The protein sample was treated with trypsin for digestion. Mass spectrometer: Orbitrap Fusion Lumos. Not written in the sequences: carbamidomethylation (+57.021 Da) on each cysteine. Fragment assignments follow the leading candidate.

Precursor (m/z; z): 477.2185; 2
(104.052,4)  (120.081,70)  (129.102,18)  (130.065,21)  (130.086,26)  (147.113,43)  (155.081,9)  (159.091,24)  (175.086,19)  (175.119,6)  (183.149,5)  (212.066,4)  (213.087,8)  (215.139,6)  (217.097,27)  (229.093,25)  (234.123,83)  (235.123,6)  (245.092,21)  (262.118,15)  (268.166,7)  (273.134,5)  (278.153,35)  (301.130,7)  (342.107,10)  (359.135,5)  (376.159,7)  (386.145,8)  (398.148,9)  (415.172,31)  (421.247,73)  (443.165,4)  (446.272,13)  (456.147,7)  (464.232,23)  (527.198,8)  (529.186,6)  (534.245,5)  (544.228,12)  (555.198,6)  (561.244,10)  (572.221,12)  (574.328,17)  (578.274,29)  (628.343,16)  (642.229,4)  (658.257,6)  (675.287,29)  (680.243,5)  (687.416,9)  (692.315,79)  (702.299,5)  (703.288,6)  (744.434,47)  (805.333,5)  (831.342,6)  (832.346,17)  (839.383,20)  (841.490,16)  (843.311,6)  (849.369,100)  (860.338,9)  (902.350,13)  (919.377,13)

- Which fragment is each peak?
  104.05 M immonium, 120.08 F immonium, 129.10 y1-H2O, 130.09 y1-NH3, 147.11 y1, 159.09 W immonium, 229.09 int(NN), 234.12 a2, 245.09 b2-NH3, 262.12 b2, 273.13 int(NW-CO), 278.15 y2, 301.13 int(NW), 359.14 b3-NH3, 376.16 b3, 415.17 int(NNW), 464.23 y3, 561.24 y4-NH3, 578.27 y4, 675.29 y5-NH3, 692.32 y5, 839.38 y6

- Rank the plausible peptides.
  NFNNWMK
ID confidence: 0.99

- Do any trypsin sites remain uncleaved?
  None.

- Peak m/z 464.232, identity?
  The signal at m/z 464.232 is annotated y3: the last 3 residues (WMK), charge 1+.

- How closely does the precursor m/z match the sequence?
  Theoretical m/z = 477.2185, thus error = -0.1 ppm.